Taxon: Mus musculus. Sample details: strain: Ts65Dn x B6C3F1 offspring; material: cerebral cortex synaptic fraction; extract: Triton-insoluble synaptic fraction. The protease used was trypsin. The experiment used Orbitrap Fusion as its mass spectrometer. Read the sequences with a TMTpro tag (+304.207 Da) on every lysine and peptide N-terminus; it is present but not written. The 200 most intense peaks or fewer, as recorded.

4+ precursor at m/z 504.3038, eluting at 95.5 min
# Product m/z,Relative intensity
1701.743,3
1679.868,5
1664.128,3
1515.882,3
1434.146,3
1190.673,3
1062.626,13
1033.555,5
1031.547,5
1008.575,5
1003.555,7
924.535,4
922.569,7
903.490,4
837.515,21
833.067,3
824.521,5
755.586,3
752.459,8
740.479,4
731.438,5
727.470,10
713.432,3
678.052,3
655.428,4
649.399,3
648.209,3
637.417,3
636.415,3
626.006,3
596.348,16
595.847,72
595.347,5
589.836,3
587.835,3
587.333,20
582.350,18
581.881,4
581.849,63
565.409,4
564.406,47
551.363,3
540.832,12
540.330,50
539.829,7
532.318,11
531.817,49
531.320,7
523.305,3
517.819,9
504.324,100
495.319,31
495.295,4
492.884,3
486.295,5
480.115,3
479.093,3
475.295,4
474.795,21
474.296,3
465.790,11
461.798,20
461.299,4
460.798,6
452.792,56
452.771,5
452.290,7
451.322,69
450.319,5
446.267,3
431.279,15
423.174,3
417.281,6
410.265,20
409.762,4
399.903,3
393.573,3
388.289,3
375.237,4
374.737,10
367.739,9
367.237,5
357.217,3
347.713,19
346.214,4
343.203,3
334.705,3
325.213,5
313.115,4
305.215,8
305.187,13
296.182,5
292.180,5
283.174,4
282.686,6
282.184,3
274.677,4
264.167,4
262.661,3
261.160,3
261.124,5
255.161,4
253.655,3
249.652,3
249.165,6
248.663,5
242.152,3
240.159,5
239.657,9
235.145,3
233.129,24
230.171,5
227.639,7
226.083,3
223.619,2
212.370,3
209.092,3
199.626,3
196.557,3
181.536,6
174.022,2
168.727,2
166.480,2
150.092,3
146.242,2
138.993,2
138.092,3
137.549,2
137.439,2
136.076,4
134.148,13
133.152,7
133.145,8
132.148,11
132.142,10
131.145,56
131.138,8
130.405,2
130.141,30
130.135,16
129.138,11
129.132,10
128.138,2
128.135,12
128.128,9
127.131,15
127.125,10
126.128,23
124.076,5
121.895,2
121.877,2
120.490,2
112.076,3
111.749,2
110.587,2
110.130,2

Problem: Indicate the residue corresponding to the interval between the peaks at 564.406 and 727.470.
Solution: The observed gap, 163.064, agrees with the residue mass of tyrosine (Y), 163.063.

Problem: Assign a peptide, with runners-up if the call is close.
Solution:
#1 SRVTLSNQPYIK [99%]

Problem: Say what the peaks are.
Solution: reporter at 126.128, reporter at 127.125, reporter at 127.131, reporter at 128.128, reporter at 128.135, reporter at 128.138, reporter at 129.132, reporter at 129.138, reporter at 130.135, reporter at 130.141, reporter at 131.138, reporter at 131.145, reporter at 132.142, reporter at 132.148, reporter at 133.145, reporter at 133.152, reporter at 134.148, immonium Y at 136.076, b2++ at 274.677, intact tag at 305.215, b4++ at 374.737, b4++ isotope at 375.237, b5++ at 431.279, y1 at 451.322, b6-H2O++ at 465.790, b6++ at 474.795, b6++ isotope at 475.295, b7-NH3++ at 523.305, b2-NH3 at 531.320, b7++ at 531.817, b7++ isotope at 532.318, y2 at 564.406, y2 isotope at 565.409, b8-NH3++ at 587.333, b8-NH3++ isotope at 587.835, b8++ at 595.847, b8++ isotope at 596.348, y3 at 727.470, b4-NH3 at 731.438, y4 at 824.521, b7 at 1062.626

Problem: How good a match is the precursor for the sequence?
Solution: The m/z should be 504.3040 in theory, so the error is -0.4 ppm.

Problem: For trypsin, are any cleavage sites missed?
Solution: 1, on the C-terminal side of R2.

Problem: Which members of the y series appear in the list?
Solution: y1, y2, y3 and y4.